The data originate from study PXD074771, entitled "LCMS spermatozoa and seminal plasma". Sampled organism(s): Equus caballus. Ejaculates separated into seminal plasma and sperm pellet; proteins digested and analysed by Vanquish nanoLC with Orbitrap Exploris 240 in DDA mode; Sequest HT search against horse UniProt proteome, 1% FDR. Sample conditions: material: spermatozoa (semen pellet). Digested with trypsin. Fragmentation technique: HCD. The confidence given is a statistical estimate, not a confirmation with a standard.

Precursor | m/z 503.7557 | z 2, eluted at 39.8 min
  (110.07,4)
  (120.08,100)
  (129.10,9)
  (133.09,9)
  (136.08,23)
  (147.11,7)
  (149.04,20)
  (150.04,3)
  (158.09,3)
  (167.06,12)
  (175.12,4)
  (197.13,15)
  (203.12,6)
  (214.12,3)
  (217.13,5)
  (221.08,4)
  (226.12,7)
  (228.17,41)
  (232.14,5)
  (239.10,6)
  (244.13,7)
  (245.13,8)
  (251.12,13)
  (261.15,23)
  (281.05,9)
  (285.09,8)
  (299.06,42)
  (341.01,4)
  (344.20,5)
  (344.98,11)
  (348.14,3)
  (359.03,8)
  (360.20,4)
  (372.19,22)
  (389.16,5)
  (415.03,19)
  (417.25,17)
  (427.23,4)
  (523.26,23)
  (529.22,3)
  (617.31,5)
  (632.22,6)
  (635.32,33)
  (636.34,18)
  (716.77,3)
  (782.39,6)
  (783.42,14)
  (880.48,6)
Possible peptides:
1. [Gln->pyro-Glu]-QLFMSGVNK (secure, 98%)
Share of listed intensity explained: 40%
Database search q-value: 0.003
Species: Equus caballus
Neutral mass: 1005.497 Da
Order not fixed by the main ion series: Q1-L2, M4-S5, G6-V7
Matched peaks: 120.08 imm(F) | 129.10 y1-H2O | 147.11 y1 | 197.13 a2 | 244.13 y2-NH3 | 261.15 y2 | 344.20 a3 | 372.19 b3 | 417.25 y4 | 617.31 y6-H2O | 635.32 y6 | 782.39 y7